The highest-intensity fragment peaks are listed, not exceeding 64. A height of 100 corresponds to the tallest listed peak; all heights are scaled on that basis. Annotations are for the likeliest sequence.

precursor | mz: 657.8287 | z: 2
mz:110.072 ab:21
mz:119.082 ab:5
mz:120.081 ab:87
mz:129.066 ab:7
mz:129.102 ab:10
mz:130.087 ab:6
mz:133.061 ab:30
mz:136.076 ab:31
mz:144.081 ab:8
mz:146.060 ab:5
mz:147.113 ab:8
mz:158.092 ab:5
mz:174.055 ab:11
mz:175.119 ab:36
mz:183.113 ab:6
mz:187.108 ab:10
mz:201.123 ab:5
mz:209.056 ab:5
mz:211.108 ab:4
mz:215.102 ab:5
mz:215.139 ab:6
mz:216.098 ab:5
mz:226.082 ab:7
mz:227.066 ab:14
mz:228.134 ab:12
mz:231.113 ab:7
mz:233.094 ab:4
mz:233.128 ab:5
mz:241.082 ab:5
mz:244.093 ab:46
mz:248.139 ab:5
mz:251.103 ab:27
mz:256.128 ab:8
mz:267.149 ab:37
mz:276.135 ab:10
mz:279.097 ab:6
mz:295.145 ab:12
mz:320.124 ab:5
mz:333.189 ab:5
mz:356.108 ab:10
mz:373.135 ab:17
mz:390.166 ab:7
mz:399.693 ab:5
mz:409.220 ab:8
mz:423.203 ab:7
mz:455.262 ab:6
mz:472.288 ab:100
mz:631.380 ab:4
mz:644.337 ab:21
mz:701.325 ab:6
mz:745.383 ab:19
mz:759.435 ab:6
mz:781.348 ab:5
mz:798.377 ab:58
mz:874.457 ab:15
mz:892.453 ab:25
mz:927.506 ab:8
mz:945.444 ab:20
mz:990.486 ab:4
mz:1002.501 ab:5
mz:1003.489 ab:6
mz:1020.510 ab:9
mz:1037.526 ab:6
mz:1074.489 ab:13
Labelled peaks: 472.29 [y4] | 120.08 [imm. F] | 267.15 [a2] | 175.12 [y1] | 892.45 [y8] | 644.34 [y6] | 745.38 [y7] | 295.15 [b2] | 276.14 [internal FQ] | 1020.51 [y9] | 423.20 [b3] | 1003.49 [y9-NH3] | 183.11 [internal TV-H2O] | 455.26 [y4-NH3] | 1002.50 [y9-H2O] | 158.09 [y1-NH3] | 201.12 [internal TV] | 248.14 [internal FQ-CO]
Peptide call: FFQFTGDPTVR [0.99]
Modified residues: none
Chemical formula: C62H87N15O17
Backbone bonds with an ion: 6 of 10
Measured neutral mass: 1313.643 Da

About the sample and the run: Organisms in this study: Spodoptera frugiperda and Trichoplusia ni. The sample: strain: Sf21; material: cells; extract: tryptic peptides, high pH reversed-phase prefractionated; method: MaxQuant Andromeda peak list, HCD FTMS. Digestion: trypsin. The software merged each recognised isotope cluster into one peak at charge 1.